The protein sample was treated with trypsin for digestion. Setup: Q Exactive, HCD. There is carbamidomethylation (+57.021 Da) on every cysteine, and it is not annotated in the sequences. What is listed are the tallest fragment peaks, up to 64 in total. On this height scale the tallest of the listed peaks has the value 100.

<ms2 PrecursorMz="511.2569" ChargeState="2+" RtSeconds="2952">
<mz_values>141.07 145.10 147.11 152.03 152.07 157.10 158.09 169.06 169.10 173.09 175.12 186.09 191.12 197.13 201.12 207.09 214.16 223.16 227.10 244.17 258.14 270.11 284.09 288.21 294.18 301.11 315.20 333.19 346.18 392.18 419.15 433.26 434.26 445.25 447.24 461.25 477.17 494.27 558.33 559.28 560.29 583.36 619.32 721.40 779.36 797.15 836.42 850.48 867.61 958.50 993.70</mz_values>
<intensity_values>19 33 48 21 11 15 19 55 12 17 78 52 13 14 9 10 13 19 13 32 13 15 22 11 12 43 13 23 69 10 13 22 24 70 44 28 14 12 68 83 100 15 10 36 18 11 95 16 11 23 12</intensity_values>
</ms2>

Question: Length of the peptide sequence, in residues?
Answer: 9 residues long.

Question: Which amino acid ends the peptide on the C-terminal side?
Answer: R (arginine).

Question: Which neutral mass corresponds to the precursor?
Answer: 1020.499 Da, from (m/z − 1.00728) × 2.

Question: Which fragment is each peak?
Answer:
175.12: y1 +R
346.18: y3 +GN
445.25: y4 +V
558.33: y5 +L
721.40: y6 +Y
836.42: y7 +D
186.09: b2 +GQ
301.11: b3 +D
169.06: b2-NH3
284.09: b3-NH3
158.09: a2
157.10: internal VG
392.18: internal DYL

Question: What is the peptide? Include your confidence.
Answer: {"GQDYLVGNR": "almost certain, 99%"}